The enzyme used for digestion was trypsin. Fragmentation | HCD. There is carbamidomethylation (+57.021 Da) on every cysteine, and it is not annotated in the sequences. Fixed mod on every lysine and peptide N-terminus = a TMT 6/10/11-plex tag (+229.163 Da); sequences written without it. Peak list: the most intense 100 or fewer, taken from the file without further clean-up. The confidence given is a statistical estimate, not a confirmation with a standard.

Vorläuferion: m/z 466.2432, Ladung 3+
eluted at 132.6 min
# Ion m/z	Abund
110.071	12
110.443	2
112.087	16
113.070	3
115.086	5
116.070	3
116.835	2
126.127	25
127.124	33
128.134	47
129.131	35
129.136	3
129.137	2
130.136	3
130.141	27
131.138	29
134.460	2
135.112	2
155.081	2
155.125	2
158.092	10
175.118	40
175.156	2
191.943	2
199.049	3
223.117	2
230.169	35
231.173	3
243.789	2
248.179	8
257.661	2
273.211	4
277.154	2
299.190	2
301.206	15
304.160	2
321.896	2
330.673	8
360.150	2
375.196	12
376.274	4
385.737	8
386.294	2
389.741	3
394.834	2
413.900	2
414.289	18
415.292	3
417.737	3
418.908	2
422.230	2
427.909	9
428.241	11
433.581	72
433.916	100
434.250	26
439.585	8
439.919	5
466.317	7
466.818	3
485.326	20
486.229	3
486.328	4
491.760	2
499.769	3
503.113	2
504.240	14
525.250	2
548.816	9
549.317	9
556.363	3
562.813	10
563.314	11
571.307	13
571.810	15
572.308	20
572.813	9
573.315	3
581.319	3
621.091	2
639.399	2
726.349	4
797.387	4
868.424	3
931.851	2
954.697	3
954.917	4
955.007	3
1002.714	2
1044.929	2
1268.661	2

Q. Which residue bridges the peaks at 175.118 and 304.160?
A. Gap of 129.042 observed, consistent with residue mass 129.043 for glutamate (E).

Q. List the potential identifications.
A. ALAAT(+79.97)REAER (0.99)

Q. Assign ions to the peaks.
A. 112.087 imm R-NH3 | 126.127 tag reporter | 127.124 tag reporter | 128.134 tag reporter | 129.131 tag reporter | 129.136 tag reporter | 129.137 tag reporter | 130.136 tag reporter | 130.141 tag reporter | 131.138 tag reporter | 158.092 y(1)-NH3 | 175.118 y(1) | 230.169 cleaved tag | 231.173 cleaved tag M+1 | 273.211 a(1) | 301.206 b(1) | 304.160 y(2) | 330.673 y(5)^2 | 375.196 y(3) | 386.294 a(2) | 414.289 b(2) | 415.292 b(2) M+1 | 433.581 precursor-H3PO4^3 | 433.916 precursor-H3PO4^3 M+1 | 434.250 precursor-H3PO4^3 M+2 | 485.326 b(3) | 486.229 y(4)-H2O | 486.328 b(3) M+1 | 499.769 y(9)-H3PO4^2 | 504.240 y(4) | 556.363 b(4) | 562.813 b(9)-H3PO4^2 | 563.314 b(9)-H3PO4^2 M+1 | 639.399 b(5)-H3PO4

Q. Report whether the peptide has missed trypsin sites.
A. Yes: after R6 (1 in all).